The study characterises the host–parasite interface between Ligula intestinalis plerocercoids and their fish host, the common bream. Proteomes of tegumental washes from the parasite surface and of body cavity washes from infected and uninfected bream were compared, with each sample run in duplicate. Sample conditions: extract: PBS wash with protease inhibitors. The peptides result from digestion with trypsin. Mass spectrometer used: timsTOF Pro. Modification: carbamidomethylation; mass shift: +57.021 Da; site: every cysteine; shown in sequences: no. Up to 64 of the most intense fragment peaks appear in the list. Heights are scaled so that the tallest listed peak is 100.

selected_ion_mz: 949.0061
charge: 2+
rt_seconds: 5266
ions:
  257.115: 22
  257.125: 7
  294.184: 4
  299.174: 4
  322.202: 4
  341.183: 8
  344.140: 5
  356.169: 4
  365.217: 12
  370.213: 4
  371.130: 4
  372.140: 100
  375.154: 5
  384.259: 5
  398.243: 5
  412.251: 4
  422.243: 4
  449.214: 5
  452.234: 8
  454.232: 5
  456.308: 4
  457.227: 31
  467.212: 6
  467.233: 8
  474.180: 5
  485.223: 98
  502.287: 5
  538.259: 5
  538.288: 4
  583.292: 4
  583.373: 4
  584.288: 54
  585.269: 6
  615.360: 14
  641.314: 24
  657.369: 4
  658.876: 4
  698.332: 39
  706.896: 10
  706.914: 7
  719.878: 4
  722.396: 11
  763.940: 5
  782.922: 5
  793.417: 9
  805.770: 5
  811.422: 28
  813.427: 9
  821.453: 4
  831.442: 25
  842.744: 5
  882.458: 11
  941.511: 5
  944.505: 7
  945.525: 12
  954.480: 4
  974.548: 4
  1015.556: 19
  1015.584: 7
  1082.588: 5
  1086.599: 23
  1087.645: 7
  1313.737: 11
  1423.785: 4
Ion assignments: b2 at 257.115 | y2 at 294.184 | a3 at 344.140 | HAF internal at 356.169 | y3 at 365.217 | b3 at 372.140 | a4 at 457.227 | b4-H2O at 467.212 | b4 at 485.223 | y4 at 502.287 | b5 at 584.288 | y5 at 615.360 | b6 at 641.314 | y13++ at 657.369 | b7 at 698.332 | y14++ at 706.896 | b8-H2O at 793.417 | b8 at 811.422 | y7-H2O at 813.427 | y7 at 831.442 | b9 at 882.458 | y8 at 944.505 | y9 at 1015.556 | y10 at 1086.599 | y13 at 1313.737
Peptide call: [Formyl]-IDDLVGGLAALSELHAFK (prob. 0.90)
Modified residues: formylation on the N-terminus
Error: -0.9 ppm
Intensity explained: 73%
Bonds covered: 14 of 17
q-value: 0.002
Precursor neutral mass: 1895.998 Da
Order not fixed by the main ion series: I1-D2, S12-E13, F17-K18